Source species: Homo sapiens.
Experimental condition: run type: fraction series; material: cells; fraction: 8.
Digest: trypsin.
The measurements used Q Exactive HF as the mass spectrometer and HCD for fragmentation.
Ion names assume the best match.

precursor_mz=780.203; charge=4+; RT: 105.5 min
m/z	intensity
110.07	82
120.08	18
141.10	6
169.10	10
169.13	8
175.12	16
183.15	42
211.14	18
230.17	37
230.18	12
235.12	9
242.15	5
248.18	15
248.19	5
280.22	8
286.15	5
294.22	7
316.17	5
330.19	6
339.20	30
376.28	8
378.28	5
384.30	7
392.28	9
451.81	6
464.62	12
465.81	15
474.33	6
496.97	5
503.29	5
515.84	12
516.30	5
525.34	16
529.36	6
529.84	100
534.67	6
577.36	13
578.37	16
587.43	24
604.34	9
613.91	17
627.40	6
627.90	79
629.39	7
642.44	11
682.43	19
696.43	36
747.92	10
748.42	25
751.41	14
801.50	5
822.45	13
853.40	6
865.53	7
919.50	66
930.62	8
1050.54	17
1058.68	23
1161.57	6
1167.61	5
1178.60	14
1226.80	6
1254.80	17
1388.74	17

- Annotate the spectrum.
  175.12  y1 +R
503.29  y4 +TVQ
604.34  y5 +T
751.41  y6 +F
822.45  y7 +A
919.50  y8 +P
1050.54  y9 +M
1178.60  y10 +Q
1388.74  y12 +PI
587.43  b1 +(tmt)-K(tmt)
294.22  b1++
392.28  b3++ +PV
930.62  b4 +F
465.81  b4++
1058.68  b5 +Q
529.84  b5++
578.37  b6++ +P
1254.80  b7 +V
627.90  b7++
696.43  b8++ +H
464.62  b8+++
496.97  b9+++ +P
801.50  b10++ +I
534.67  b10+++
865.53  b11++ +Q
577.36  b11+++
286.15  y2-NH3
1161.57  y10-NH3
1226.80  a7
141.10  internal-PA-CO
169.10  internal-PA
183.15  internal-PI-CO
211.14  internal-PI
235.12  internal-HP
242.15  internal-IQ
316.17  internal-PAF
339.20  internal-PIQ
110.07  imm(H)
120.08  imm(F)
230.17  cleaved tag

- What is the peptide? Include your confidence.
  (tmt)-K(tmt)PVFQPVHPIQPIQMPAFTTVQR
How sure: 99%

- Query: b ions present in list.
  b1, b3, b4, b5, b6, b7, b8, b9, b10 and b11.